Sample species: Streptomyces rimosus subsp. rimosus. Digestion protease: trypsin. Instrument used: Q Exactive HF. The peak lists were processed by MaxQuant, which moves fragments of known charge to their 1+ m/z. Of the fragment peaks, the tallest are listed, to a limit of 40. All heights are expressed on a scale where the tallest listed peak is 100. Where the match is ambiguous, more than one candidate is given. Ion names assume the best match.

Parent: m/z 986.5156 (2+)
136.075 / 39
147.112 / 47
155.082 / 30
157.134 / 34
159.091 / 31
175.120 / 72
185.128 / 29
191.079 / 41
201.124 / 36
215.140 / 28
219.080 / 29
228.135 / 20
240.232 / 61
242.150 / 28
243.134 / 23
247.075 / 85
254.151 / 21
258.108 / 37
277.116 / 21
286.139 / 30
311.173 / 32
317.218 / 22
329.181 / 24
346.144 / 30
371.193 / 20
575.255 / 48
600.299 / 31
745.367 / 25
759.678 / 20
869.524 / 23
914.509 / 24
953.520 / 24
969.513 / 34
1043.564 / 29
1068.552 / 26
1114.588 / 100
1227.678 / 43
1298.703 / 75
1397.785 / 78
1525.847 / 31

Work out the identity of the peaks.
| m/z | ion |
|---|---|
| 147.112 | y1 |
| 914.509 | y8 |
| 1043.564 | y9 |
| 1114.588 | y10 |
| 1227.678 | y11 |
| 1298.703 | y12 |
| 1397.785 | y13 |
| 1525.847 | y15 |
| 247.075 | b2 |
| 346.144 | b3 |
| 575.255 | b6 |
| 745.367 | b8 |
| 329.181 | y3-H2O |
| 219.080 | a2 |
| 157.134 | int. AL-CO |
| 185.128 | int. AL |
| 201.124 | int. VT |
| 228.135 | int. GAV |
| 242.150 | int. AVA |

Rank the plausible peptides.
* DMVTGAVALAEFAHIVAEK - firm, 99%

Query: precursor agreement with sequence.
Compared with the calculated m/z (986.5141), the error amounts to +1.6 ppm.

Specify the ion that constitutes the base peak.
Ion y10 is the peak at m/z 1114.588: the last 10 residues (AEFAHIVAEK), charge 1+.

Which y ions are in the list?
y1, y8, y9, y10, y11, y12, y13 and y15.